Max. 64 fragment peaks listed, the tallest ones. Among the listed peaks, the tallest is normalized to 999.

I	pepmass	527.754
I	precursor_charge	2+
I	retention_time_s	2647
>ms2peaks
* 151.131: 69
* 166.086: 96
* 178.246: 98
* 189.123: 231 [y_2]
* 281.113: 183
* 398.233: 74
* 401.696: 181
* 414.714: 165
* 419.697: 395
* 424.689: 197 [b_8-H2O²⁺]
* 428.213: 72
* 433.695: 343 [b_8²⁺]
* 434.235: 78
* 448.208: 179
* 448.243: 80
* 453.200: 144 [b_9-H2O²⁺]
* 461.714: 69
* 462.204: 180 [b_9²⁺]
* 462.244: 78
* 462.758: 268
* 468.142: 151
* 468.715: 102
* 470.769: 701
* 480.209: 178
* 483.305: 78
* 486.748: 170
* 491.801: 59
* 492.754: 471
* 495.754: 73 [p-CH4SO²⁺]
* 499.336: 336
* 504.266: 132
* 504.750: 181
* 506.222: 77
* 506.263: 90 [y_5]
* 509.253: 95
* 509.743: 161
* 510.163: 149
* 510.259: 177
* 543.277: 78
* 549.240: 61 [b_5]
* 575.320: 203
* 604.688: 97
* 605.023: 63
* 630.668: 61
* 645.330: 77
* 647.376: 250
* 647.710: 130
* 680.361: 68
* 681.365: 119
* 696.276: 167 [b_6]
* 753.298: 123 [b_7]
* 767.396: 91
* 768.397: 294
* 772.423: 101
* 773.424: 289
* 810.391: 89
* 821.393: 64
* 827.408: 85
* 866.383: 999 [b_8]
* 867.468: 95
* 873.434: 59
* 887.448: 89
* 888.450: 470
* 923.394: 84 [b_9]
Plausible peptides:
1. GRDGYM[Oxidation]GIGL - firm
Calculated mass: 1053.4913 Da; Intensity explained: 25%; Bonds covered: 5 of 9; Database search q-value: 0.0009; Precursor neutral mass: 1053.493 Da
Likely also present: GEVSGLTKDF [z=2] - y_1 166.086, y_2 281.113, y_4 510.259, b_6 543.277, y_6 680.361, y_7 767.396, b_8 772.423, b_9 887.448

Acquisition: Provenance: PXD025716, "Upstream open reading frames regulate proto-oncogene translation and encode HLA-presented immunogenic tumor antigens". organism=Homo sapiens. The sample: material: CD34-enriched hematopoietic progenitor cells from mobilized blood; clinical group: benign (no hematological malignancy); extract: HLA class I peptides (W6/32 immunoaffinity); method: nano-LC-MS/MS, Orbitrap Fusion Lumos, CID, positive. These are peptides measured without any protease digest. The fragmentation method was CID.